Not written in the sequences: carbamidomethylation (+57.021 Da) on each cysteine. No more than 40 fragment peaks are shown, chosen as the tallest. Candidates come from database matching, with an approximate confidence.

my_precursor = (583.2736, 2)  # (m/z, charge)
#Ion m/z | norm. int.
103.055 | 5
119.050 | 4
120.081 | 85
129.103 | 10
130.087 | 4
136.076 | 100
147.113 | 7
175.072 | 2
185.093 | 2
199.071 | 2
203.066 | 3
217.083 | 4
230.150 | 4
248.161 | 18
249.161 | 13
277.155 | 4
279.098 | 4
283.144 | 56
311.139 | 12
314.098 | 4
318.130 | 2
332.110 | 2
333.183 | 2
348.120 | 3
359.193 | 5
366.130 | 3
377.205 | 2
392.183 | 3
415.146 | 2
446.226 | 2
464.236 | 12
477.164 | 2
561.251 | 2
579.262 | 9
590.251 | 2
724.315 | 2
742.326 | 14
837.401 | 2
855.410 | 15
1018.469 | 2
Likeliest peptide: FYLYDSETK
P(correct): 99%
Monoisotopic mass: 1164.5339 Da
Share of listed intensity explained: 96%
Source protein: Matrilysin (MMP7, P09237)
Taxon: Homo sapiens
Stretches of unproven order: none
Ion assignments: {"147.11": "y1 +K", "248.16": "y2 +T", "377.21": "y3 +E", "464.24": "y4 +S", "579.26": "y5 +D", "742.33": "y6 +Y", "855.41": "y7 +L", "1018.47": "y8 +Y", "311.14": "b2 +FY", "129.10": "y1-H2O", "130.09": "y1-NH3", "230.15": "y2-H2O", "359.19": "y3-H2O", "446.23": "y4-H2O", "561.25": "y5-H2O", "724.32": "y6-H2O", "837.40": "y7-H2O", "283.14": "a2", "175.07": "internal DS-CO", "199.07": "internal SE-H2O", "203.07": "internal DS", "217.08": "internal SE", "249.16": "internal YL-CO", "277.16": "internal YL", "279.10": "internal YD", "314.10": "internal DSE-H2O", "318.13": "internal SET", "332.11": "internal DSE", "348.12": "internal YDS-H2O", "366.13": "internal YDS", "392.18": "internal LYD", "120.08": "F immonium", "136.08": "Y immonium"}

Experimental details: Biological source: Homo sapiens. Protease used: trypsin. The instrument was Q Exactive, and the fragmentation method was HCD.